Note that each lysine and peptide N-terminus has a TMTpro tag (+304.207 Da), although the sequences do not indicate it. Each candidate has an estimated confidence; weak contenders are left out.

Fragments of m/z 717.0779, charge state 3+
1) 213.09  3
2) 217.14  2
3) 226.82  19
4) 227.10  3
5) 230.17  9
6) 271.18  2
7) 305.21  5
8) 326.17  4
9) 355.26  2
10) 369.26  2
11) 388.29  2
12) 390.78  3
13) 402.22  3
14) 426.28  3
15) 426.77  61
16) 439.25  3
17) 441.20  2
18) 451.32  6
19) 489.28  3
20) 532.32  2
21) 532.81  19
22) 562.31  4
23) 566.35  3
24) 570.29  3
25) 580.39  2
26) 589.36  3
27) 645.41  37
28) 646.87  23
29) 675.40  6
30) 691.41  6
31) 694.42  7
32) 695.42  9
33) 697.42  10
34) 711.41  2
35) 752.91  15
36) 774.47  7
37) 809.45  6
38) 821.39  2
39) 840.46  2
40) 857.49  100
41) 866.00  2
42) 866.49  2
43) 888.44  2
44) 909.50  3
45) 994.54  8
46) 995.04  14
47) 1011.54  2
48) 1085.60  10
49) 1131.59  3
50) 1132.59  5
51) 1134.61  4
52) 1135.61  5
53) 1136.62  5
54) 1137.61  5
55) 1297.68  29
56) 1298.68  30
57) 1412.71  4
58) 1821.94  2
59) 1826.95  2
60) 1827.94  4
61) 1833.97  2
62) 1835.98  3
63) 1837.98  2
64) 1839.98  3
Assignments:
- 532.32: y4
- 645.41: y5
- 857.49: y7
- 1085.60: y9
- 1297.68: y11
- 1412.71: y12
- 369.26: b1^2
- 426.77: b2^2
- 532.81: b4^2
- 589.36: b5^2
- 646.87: b6^2
- 752.91: b8^2
- 809.45: b9^2
- 866.00: b10^2
- 271.18: y2-NH3
- 402.22: y3-NH3
- 840.46: y7-NH3
- 711.41: prec-NH3^3
- 213.09: internal DP
- 326.17: internal PDL
- 439.25: internal PDLL
- 441.20: internal DPDL
- 570.29: internal PDLLM
- 305.21: tag ion
- 866.49: b10^2 13C
- 1298.68: y11 13C
Possible peptides: {"KDPDLDPDLLMLR": "high, 99%"}
PTMs: only the fixed ones
Chemical formula: C83[13C]14H163N19[15N]4O28S
Error: +0.4 ppm
Matched intensity: 67%
Bonds covered: 8 of 12
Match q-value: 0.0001
Protein match: Uncharacterized protein (Bd0857, Q6MPJ6)
Protein positions: 182-194
Taxon: Bdellovibrio bacteriovorus

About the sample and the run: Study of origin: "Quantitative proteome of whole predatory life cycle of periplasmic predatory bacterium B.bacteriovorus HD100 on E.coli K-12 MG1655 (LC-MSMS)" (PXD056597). Origin (species): Bdellovibrio bacteriovorus HD100. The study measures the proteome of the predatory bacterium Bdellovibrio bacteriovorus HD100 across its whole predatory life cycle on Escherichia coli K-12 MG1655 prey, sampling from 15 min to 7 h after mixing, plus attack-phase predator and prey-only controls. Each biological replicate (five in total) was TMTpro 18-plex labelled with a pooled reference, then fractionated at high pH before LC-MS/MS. The sample: strain: HD100 and K-12 MG1655; material: cell pellet; genotype: wild type; medium: Ca/HEPES buffer. Protein cleavage by trypsin. Instrument: Orbitrap Fusion Lumos.